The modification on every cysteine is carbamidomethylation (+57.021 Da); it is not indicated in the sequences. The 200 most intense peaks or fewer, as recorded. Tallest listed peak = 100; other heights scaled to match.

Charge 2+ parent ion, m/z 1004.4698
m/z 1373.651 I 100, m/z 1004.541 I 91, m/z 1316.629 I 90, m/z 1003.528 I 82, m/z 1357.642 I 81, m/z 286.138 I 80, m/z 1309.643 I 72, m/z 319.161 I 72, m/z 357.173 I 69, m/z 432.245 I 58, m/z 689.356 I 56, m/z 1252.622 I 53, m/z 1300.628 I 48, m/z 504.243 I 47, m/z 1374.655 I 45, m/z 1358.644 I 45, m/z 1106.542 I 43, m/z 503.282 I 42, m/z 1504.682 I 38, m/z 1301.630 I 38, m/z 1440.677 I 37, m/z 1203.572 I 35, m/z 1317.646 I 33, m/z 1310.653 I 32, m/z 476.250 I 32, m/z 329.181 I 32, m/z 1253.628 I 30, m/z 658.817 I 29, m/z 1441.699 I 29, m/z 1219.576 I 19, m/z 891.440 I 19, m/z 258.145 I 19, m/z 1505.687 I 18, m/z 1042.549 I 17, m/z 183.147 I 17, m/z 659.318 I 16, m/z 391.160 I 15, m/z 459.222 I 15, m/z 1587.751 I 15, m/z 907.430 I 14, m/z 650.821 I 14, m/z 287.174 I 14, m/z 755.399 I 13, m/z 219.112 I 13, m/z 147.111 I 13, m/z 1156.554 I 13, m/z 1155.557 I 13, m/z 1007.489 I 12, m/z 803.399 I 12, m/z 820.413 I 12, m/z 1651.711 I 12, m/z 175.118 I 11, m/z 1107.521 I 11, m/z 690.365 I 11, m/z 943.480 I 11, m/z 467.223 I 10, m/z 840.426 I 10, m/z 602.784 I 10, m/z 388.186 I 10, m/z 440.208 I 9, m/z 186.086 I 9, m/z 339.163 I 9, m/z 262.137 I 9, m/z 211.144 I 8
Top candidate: N[Deamidated]GIAFMGPPSQAM[Oxidation]WALGDK, good, 85%; N[Deamidated]GIAFM[Oxidation]GPPSQAMWALGDK, speculative, 10%
Positional isomers that this scan does not fully resolve.
Mods: deamidation on N1 and oxidation on M13 | Elemental formula: C89H134N22O27S2 | Calculated mass: 2006.9230 Da | Mass error: +1.0 ppm | Share of listed intensity explained: 57% | Bonds covered: 13 of 18 | Measured neutral mass: 2006.925 Da | Order not shown by the fragments: N1-I3, P9-Q11, A12-M13
Matched peaks, taking the likeliest candidate: 147.111 is y1, 262.137 is y2, 319.161 is y3, 432.245 is y4, 503.282 is y5, 689.356 is y6, 907.430 is y8, 1219.576 is y11, 1316.629 is y12, 658.817 is y12^2+, 1373.651 is y13, 1504.682 is y14, 286.138 is b3, 357.173 is b4, 504.243 is b5, 1252.622 is y12-CH4SO, 1309.643 is y13-CH4SO, 1587.751 is y15-CH4SO, 339.163 is b4-H2O, 258.145 is a3, 329.181 is a4, 476.250 is a5, 219.112 is internal AF, 659.318 is y12^2+ isotope, 690.365 is y6 isotope, 1253.628 is y12-CH4SO isotope, 1310.653 is y13-CH4SO isotope, 1374.655 is y13 isotope, 1505.687 is y14 isotope

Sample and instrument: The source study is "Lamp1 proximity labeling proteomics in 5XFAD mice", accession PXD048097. In terms of species, the sample is from Mus musculus. The proteins had been digested by trypsin. MS/MS on Q Exactive, fragmentation by HCD.